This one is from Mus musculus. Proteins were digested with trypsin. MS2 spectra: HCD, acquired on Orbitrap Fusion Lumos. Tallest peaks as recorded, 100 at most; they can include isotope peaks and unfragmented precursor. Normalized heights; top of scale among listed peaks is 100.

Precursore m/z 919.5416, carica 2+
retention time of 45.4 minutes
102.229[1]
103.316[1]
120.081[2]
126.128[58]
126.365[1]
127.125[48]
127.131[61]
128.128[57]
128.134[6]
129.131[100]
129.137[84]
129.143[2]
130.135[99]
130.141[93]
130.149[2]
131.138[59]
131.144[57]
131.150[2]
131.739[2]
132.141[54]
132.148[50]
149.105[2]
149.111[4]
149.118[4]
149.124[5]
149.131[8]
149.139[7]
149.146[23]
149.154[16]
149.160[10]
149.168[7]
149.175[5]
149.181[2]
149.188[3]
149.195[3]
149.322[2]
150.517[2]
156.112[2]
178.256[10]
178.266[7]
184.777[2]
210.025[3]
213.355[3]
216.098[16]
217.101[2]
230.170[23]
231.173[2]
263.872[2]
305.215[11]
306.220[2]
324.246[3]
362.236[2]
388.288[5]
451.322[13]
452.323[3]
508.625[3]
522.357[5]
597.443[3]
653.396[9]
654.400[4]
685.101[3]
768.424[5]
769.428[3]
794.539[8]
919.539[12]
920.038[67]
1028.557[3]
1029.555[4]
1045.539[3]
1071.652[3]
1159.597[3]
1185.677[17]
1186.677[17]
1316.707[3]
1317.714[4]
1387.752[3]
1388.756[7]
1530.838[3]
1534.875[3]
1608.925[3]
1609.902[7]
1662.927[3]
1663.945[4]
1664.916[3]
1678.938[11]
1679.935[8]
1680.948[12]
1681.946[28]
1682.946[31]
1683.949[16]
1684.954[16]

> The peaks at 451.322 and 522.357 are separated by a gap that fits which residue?
The distance between the peaks is 71.035, which fits the residue mass of alanine (A), 71.037.

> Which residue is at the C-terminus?
Lysine, i.e. K.

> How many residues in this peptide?
Peptide length = 8 residues.

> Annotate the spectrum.
451.322 = y_1 | 522.357 = y_2 | 653.396 = y_3 | 768.424 = y_4 | 362.236 = b_1 | 794.539 = b_2 | 1185.677 = b_5 | 1316.707 = b_6 | 1387.752 = b_7 | 919.539 = prec++ | 120.081 = imm. F | 305.215 = intact tag | 126.128 = reporter ion | 127.125 = reporter ion | 127.131 = reporter ion | 128.128 = reporter ion | 128.134 = reporter ion | 129.131 = reporter ion | 129.137 = reporter ion | 129.143 = reporter ion | 130.135 = reporter ion | 130.141 = reporter ion | 131.138 = reporter ion | 131.144 = reporter ion | 131.150 = reporter ion | 132.141 = reporter ion | 132.148 = reporter ion | 306.220 = intact tag isotope | 452.323 = y_1 isotope | 654.400 = y_3 isotope | 769.428 = y_4 isotope | 1186.677 = b_5 isotope | 1317.714 = b_6 isotope

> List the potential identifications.
[TMTpro]-GK[TMTpro]FEDMAK[TMTpro] (0.99)

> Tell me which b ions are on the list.
b1, b2, b5, b6 and b7.

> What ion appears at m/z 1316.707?
At m/z 1316.707 the ion is b_6, which denotes the first 6 residues (GKFEDM), charge 1+.